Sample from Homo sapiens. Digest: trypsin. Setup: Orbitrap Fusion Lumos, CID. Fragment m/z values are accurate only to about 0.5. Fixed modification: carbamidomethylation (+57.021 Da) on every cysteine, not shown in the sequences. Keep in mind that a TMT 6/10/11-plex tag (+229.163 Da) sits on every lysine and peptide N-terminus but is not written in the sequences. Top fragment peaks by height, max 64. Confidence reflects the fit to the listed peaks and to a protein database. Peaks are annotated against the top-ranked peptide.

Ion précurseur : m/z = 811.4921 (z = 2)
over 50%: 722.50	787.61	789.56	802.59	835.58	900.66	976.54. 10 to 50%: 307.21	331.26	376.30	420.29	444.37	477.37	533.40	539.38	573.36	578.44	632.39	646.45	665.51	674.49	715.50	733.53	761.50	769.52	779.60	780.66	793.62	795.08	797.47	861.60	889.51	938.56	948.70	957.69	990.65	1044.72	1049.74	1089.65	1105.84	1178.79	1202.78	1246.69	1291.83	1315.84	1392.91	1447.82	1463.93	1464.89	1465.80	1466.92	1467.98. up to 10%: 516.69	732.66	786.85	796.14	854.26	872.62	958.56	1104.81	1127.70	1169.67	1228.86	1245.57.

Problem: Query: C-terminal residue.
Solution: Lysine (K)

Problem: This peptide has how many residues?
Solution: The peptide has 11 residues.

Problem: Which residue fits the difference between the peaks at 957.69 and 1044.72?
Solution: A residue mass of 87.03, that of serine (S), matches the observed gap of 87.03.

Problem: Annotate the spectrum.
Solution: y1 at 376.30, y2 at 477.37, y3 at 578.44, y4 at 665.51, y5 at 722.50, y6 at 835.58, y7 at 948.70, y8 at 1049.74, y9 at 1178.79, y10 at 1291.83, b1 at 331.26, b2 at 444.37, b3 at 573.36, b4 at 674.49, b5 at 787.61, b6 at 900.66, b7 at 957.69, b8 at 1044.72, b10 at 1246.69, b5-H2O at 769.52, b9-H2O at 1127.70, b10-H2O at 1228.86, a6 at 872.62, y10 2+ or a4 at 646.45, parent-H2O 2+ at 802.59, b7 isotope at 958.56

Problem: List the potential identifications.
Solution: TIETLLGSTTK
How sure: high

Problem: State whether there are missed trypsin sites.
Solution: No.

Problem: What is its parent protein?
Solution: DNA polymerase epsilon subunit 2 (POLE2, P56282), residues 167 to 177.

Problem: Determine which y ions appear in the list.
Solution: y1, y2, y3, y4, y5, y6, y7, y8, y9 and y10.